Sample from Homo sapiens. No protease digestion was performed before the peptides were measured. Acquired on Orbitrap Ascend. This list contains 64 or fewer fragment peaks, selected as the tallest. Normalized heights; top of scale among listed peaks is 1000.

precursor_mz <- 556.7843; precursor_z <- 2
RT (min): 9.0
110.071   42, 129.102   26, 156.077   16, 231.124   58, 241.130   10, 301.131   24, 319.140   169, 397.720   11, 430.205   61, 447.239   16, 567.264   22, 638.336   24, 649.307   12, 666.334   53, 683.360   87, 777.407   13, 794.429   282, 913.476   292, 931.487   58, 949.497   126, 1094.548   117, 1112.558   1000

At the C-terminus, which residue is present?
Tyrosine, Y.

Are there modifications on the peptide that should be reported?
The answer is no.

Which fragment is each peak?
110.071 is imm. H, 241.130 is b2-NH3, 301.131 is y2-H2O, 319.140 is y2, 397.720 is b7(2+), 430.205 is b4, 447.239 is y3, 567.264 is b5, 638.336 is a6, 649.307 is b6-NH3, 666.334 is b6, 683.360 is y5, 777.407 is b7-NH3, 794.429 is b7, 913.476 is b8-H2O, 931.487 is b8, 1112.558 is precursor

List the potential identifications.
TRGDHVKHY (confidence 99%)

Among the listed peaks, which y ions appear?
y2, y3 and y5.